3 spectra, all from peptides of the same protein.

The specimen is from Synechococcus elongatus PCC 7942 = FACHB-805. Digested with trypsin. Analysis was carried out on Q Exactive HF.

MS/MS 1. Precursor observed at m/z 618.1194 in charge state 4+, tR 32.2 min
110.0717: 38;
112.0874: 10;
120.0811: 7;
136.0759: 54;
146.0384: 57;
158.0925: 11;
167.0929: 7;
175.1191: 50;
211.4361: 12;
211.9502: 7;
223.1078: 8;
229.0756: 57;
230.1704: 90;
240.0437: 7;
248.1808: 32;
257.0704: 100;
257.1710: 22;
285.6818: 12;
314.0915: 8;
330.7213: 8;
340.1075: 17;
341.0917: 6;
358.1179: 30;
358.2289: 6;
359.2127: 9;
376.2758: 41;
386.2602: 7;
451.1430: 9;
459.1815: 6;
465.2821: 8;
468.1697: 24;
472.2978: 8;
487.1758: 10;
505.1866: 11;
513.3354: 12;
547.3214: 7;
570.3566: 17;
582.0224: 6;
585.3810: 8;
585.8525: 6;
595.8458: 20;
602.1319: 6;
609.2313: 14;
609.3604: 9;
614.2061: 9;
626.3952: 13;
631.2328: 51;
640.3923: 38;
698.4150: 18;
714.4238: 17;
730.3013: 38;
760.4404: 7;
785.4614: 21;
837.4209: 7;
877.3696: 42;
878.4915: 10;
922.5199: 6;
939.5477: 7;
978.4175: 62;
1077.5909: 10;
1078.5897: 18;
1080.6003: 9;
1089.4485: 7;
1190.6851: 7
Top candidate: [TMT6plex]-EILEAHK[TMT6plex]PPAGGLGAGHK[TMT6plex] - very high
Fragment ions:
110.0717: 38 "imm. H";
112.0874: 10 "?";
120.0811: 7 "?";
136.0759: 54 "?";
146.0384: 57 "?";
158.0925: 11 "?";
167.0929: 7 "?";
175.1191: 50 "?";
211.4361: 12 "?";
211.9502: 7 "?";
223.1078: 8 "?";
229.0756: 57 "?";
230.1704: 90 "intact tag";
240.0437: 7 "?";
248.1808: 32 "?";
257.0704: 100 "?";
257.1710: 22 "y(2)^2";
285.6818: 12 "y(3)^2";
314.0915: 8 "?";
330.7213: 8 "?";
340.1075: 17 "?";
341.0917: 6 "?";
358.1179: 30 "?";
358.2289: 6 "?";
359.2127: 9 "b(1)";
376.2758: 41 "y(1)";
386.2602: 7 "?";
451.1430: 9 "?";
459.1815: 6 "?";
465.2821: 8 "?";
468.1697: 24 "?";
472.2978: 8 "b(2)";
487.1758: 10 "?";
505.1866: 11 "?";
513.3354: 12 "y(2)";
547.3214: 7 "y(10)^2";
570.3566: 17 "y(3)";
582.0224: 6 "?";
585.3810: 8 "b(3)";
585.8525: 6 "?";
595.8458: 20 "y(11)^2";
602.1319: 6 "?";
609.2313: 14 "?";
609.3604: 9 "?";
614.2061: 9 "?";
626.3952: 13 "?";
631.2328: 51 "?";
640.3923: 38 "b(7)^2";
698.4150: 18 "y(5)";
714.4238: 17 "b(4)";
730.3013: 38 "?";
760.4404: 7 "?";
785.4614: 21 "b(5)";
837.4209: 7 "?";
877.3696: 42 "?";
878.4915: 10 "?";
922.5199: 6 "b(6)";
939.5477: 7 "?";
978.4175: 62 "?";
1077.5909: 10 "?";
1078.5897: 18 "?";
1080.6003: 9 "?";
1089.4485: 7 "?";
1190.6851: 7 "y(11)"

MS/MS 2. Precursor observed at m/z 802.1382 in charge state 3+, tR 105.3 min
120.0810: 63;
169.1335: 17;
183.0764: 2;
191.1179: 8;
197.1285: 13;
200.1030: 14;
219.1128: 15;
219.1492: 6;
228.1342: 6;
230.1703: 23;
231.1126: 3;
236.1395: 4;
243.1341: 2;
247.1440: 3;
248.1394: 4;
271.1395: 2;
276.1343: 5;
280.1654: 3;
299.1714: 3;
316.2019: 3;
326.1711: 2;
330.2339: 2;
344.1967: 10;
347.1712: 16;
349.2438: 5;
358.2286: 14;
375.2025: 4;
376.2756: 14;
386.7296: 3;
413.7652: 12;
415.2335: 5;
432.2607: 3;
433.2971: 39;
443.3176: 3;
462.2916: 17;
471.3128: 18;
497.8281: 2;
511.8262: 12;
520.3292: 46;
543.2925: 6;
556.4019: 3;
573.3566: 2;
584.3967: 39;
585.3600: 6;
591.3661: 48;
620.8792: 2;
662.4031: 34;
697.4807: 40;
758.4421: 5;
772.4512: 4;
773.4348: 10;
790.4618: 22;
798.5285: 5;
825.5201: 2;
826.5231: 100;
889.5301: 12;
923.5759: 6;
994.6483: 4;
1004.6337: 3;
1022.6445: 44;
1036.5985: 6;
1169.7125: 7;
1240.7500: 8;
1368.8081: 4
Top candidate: [TMT6plex]-QILIEPVFAQFVQAASGK[TMT6plex] - very high
Fragment ions:
120.0810: 63 "imm. F";
169.1335: 17 "internal PV-28";
183.0764: 2 "?";
191.1179: 8 "internal FA-28";
197.1285: 13 "internal PV";
200.1030: 14 "internal AQ";
219.1128: 15 "internal FA";
219.1492: 6 "internal VF-28";
228.1342: 6 "internal VQ";
230.1703: 23 "intact tag";
231.1126: 3 "?";
236.1395: 4 "?";
243.1341: 2 "internal IE";
247.1440: 3 "internal VF";
248.1394: 4 "internal QF-28";
271.1395: 2 "internal QAA";
276.1343: 5 "internal QF";
280.1654: 3 "?";
299.1714: 3 "internal VQA";
316.2019: 3 "?";
326.1711: 2 "internal EPV";
330.2339: 2 "a(1)";
344.1967: 10 "internal PVF";
347.1712: 16 "internal FAQ";
349.2438: 5 "?";
358.2286: 14 "b(1)";
375.2025: 4 "internal QFV";
376.2756: 14 "y(1)";
386.7296: 3 "y(6)-18^2";
413.7652: 12 "?";
415.2335: 5 "internal PVFA";
432.2607: 3 "?";
433.2971: 39 "y(2)";
443.3176: 3 "a(2)";
462.2916: 17 "?";
471.3128: 18 "b(2)";
497.8281: 2 "?";
511.8262: 12 "?";
520.3292: 46 "y(3)";
543.2925: 6 "internal PVFAQ";
556.4019: 3 "a(3)";
573.3566: 2 "y(4)-18";
584.3967: 39 "b(3)";
585.3600: 6 "?";
591.3661: 48 "y(4)";
620.8792: 2 "?";
662.4031: 34 "y(5)";
697.4807: 40 "b(4)";
758.4421: 5 "?";
772.4512: 4 "y(6)-18";
773.4348: 10 "y(6)-17";
790.4618: 22 "y(6)";
798.5285: 5 "a(5)";
825.5201: 2 "?";
826.5231: 100 "b(5)";
889.5301: 12 "y(7)";
923.5759: 6 "b(6)";
994.6483: 4 "a(7)";
1004.6337: 3 "b(7)-18";
1022.6445: 44 "b(7)";
1036.5985: 6 "y(8)";
1169.7125: 7 "b(8)";
1240.7500: 8 "b(9)";
1368.8081: 4 "b(10)"

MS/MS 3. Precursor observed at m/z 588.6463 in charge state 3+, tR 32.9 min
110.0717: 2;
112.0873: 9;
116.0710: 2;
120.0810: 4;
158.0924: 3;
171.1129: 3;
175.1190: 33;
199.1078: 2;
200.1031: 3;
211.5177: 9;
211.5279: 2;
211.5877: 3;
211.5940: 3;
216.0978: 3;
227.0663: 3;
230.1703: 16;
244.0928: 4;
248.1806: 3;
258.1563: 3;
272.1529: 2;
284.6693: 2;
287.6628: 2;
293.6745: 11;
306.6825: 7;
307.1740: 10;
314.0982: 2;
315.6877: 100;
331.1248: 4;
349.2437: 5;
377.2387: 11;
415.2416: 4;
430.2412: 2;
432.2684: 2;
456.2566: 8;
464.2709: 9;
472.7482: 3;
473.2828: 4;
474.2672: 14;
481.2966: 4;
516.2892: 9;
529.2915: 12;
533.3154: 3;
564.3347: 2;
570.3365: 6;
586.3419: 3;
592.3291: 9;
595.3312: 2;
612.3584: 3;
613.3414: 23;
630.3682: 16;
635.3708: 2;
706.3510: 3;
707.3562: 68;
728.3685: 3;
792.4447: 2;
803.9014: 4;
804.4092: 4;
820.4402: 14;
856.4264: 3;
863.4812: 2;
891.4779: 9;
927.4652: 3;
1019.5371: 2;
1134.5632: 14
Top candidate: [TMT6plex]-FSQDLAQDPTTRR - very high
Fragment ions:
110.0717: 2 "?";
112.0873: 9 "imm. R-17";
116.0710: 2 "?";
120.0810: 4 "imm. F";
158.0924: 3 "y(1)-17";
171.1129: 3 "internal PT-28";
175.1190: 33 "y(1)";
199.1078: 2 "internal PT";
200.1031: 3 "internal AQ";
211.5177: 9 "?";
211.5279: 2 "?";
211.5877: 3 "?";
211.5940: 3 "?";
216.0978: 3 "internal SQ";
227.0663: 3 "?";
230.1703: 16 "intact tag";
244.0928: 4 "internal QD";
248.1806: 3 "?";
258.1563: 3 "y(4)-18^2";
272.1529: 2 "?";
284.6693: 2 "?";
287.6628: 2 "?";
293.6745: 11 "?";
306.6825: 7 "y(5)-18^2";
307.1740: 10 "y(5)-17^2";
314.0982: 2 "?";
315.6877: 100 "y(5)^2";
331.1248: 4 "internal SQD";
349.2437: 5 "a(1)";
377.2387: 11 "b(1)";
415.2416: 4 "y(3)-17";
430.2412: 2 "?";
432.2684: 2 "y(3)";
456.2566: 8 "internal PTTR";
464.2709: 9 "b(2)";
472.7482: 3 "y(8)^2";
473.2828: 4 "?";
474.2672: 14 "?";
481.2966: 4 "?";
516.2892: 9 "y(4)-17";
529.2915: 12 "y(9)^2";
533.3154: 3 "y(4)";
564.3347: 2 "a(3)";
570.3365: 6 "?";
586.3419: 3 "?";
592.3291: 9 "b(3)";
595.3312: 2 "?";
612.3584: 3 "y(5)-18";
613.3414: 23 "y(5)-17";
630.3682: 16 "y(5)";
635.3708: 2 "?";
706.3510: 3 "?";
707.3562: 68 "b(4)";
728.3685: 3 "y(6)-17";
792.4447: 2 "a(5)";
803.9014: 4 "?";
804.4092: 4 "?";
820.4402: 14 "b(5)";
856.4264: 3 "y(7)-17";
863.4812: 2 "a(6)";
891.4779: 9 "b(6)";
927.4652: 3 "y(8)-17";
1019.5371: 2 "b(7)";
1134.5632: 14 "b(8)"

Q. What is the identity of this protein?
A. Photosystem I P700 chlorophyll a apoprotein A2 (psaB, Q31LJ1).

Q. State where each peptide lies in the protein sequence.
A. FSQDLAQDPTTRR (8-20), EILEAHKPPAGGLGAGHK (303-320), QILIEPVFAQFVQAASGK (452-469).

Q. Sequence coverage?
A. 49 of the 734 residues, or 7%.